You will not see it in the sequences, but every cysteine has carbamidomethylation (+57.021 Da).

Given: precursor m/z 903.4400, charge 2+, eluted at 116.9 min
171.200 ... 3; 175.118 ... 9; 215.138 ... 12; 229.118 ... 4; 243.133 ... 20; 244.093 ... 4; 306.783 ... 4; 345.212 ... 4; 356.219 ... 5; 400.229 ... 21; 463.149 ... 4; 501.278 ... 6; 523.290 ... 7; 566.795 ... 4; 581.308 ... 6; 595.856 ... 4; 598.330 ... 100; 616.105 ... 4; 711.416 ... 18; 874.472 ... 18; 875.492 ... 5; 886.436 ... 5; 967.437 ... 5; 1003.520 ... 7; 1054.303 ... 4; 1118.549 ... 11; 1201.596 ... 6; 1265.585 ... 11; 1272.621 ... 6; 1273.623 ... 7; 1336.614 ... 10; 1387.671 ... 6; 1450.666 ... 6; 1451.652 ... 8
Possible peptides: {"ELLNAM[+15.9949]DEYIPTPQR": "high"}
Precursor mass error: -0.6 ppm | Share of listed intensity explained: 80% | Cleavages seen: 12 of 14 | From protein: Elongation factor Tu (tufA, O66429) | Organism: Aquifex aeolicus | Order taken from the database: E1-L2, P13-Q14
Peak identities:
171.200 ... 3 <none>; 175.118 ... 9 <y1>; 215.138 ... 12 <a2>; 229.118 ... 4 <none>; 243.133 ... 20 <b2>; 244.093 ... 4 <none>; 306.783 ... 4 <none>; 345.212 ... 4 <none>; 356.219 ... 5 <b3>; 400.229 ... 21 <y3>; 463.149 ... 4 <internal AM[+15.9949]DE>; 501.278 ... 6 <y4>; 523.290 ... 7 <b5-18>; 566.795 ... 4 <none>; 581.308 ... 6 <y5-17>; 595.856 ... 4 <none>; 598.330 ... 100 <y5>; 616.105 ... 4 <none>; 711.416 ... 18 <y6>; 874.472 ... 18 <y7>; 875.492 ... 5 <none>; 886.436 ... 5 <none>; 967.437 ... 5 <none>; 1003.520 ... 7 <y8>; 1054.303 ... 4 <none>; 1118.549 ... 11 <y9>; 1201.596 ... 6 <none>; 1265.585 ... 11 <y10>; 1272.621 ... 6 <y11-64>; 1273.623 ... 7 <y11-64 M+1>; 1336.614 ... 10 <y11>; 1387.671 ... 6 <none>; 1450.666 ... 6 <y12>; 1451.652 ... 8 <none>

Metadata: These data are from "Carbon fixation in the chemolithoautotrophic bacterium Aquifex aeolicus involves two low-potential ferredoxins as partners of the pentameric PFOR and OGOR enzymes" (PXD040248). Taxon: Aquifex aeolicus. Recorded for this sample: strain: VF5; material: cells; medium: SME mineral medium with thiosulfate under H2/CO2; time: late exponential phase; extract: total protein extract (5% SDS), S-Trap digestion. Proteins were proteolysed with trypsin. Setup: Q Exactive, HCD.